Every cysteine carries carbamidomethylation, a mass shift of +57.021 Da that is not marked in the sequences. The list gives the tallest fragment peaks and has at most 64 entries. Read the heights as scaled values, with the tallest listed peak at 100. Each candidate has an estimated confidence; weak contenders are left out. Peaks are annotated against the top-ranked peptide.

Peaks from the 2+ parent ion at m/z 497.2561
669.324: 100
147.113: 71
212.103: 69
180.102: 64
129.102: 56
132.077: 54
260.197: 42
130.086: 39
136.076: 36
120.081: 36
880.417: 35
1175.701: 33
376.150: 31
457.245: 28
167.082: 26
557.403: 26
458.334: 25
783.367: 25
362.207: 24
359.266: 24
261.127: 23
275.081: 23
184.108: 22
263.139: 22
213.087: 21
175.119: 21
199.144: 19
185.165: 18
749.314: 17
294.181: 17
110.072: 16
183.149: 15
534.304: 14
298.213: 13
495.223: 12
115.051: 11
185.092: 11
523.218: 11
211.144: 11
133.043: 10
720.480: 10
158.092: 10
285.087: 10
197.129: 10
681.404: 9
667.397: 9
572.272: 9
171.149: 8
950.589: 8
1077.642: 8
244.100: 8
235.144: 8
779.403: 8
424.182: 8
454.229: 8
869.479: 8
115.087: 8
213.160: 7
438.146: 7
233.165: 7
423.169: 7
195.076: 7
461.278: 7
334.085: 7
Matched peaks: 147.113 [y1 +K]; 294.181 [y2 +F]; 457.245 [y3 +Y]; 572.272 [y4 +D]; 669.324 [y5 +P]; 783.367 [y6 +N]; 880.417 [y7 +P]; 211.144 [b2 +IP]; 129.102 [y1-H2O]; 130.086 [y1-NH3]; 183.149 [a2]; 376.150 [internal PDY]; 424.182 [internal PNPD]; 523.218 [internal PDYF]; 120.081 [F immonium]; 136.076 [Y immonium]
Candidates:
1. IPNPDYFK (prob. 99%)
Chemical formula: C48H68N10O13; Error: +0.9 ppm; Share of listed intensity explained: 39%; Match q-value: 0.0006; Precursor neutral mass: 992.498 Da; Stretches of unproven order: none

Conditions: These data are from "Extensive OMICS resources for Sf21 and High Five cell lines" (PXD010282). Organisms in this study: Spodoptera frugiperda and Trichoplusia ni. Experimental condition: strain: Sf21; material: cells; extract: tryptic peptides, high pH reversed-phase prefractionated; method: MaxQuant Andromeda peak list, HCD FTMS. Proteins were proteolysed with trypsin. Where isotope peaks gave a fragment's charge, it was converted to its singly charged m/z.